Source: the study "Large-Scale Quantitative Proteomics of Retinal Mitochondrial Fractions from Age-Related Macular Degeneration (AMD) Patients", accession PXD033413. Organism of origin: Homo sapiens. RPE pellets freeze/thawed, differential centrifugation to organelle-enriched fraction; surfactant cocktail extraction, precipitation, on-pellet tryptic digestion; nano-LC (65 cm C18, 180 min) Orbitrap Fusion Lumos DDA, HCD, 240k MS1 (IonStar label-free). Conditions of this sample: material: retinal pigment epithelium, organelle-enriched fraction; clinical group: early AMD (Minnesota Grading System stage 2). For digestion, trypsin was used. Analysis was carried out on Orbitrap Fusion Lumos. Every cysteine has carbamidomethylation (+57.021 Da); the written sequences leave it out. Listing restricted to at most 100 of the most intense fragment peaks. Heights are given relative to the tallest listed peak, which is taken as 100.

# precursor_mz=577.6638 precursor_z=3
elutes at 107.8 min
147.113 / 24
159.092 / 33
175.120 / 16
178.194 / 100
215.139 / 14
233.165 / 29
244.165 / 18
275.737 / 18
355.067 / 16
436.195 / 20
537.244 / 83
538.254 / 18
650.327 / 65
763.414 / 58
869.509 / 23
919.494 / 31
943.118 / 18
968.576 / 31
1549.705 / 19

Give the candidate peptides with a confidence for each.
#1 EKVLQTLGVLLTTCR | near certain, 99%

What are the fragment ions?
{"y1": 175.120, "internal TL": 215.139, "y3": 436.195, "y4": 537.244, "y5": 650.327, "y6": 763.414, "b8": 869.509, "y8": 919.494, "b9": 968.576}

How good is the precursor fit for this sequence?
Error -3.7 ppm vs. calculated m/z 577.6660.